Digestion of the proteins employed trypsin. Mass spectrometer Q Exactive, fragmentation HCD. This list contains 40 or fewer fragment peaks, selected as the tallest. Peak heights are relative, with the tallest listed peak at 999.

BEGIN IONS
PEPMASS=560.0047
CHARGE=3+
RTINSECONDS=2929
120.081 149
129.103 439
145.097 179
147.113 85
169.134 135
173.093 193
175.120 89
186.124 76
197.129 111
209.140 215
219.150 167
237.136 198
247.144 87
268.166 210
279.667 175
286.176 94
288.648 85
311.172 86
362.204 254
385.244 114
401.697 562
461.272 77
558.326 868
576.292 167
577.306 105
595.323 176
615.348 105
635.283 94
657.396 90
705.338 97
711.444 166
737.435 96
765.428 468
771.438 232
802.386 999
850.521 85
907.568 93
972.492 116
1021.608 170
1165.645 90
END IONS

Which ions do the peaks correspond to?
129.103 (y1-H2O) | 145.097 (a2) | 147.113 (y1) | 173.093 (b2) | 268.166 (b3-H2O) | 279.667 (y5++) | 286.176 (b3) | 311.172 (PVN internal) | 362.204 (y3) | 385.244 (b4) | 461.272 (y4) | 558.326 (y5) | 657.396 (y6) | 711.444 (b7) | 771.438 (y7) | 907.568 (b9) | 1021.608 (b10)

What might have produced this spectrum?
ATLVKPTPVNVPVSQK (high)
Apparently also in the isolation window: HVLSGTLGIPEHTYR, charge 3, m/z 560.64; its peaks: 175.120 (y1) | 237.136 (b2) | 576.292 (y4) | 595.323 (b6) | 705.338 (y5) | 765.428 (b8) | 802.386 (y6) | 972.492 (y8)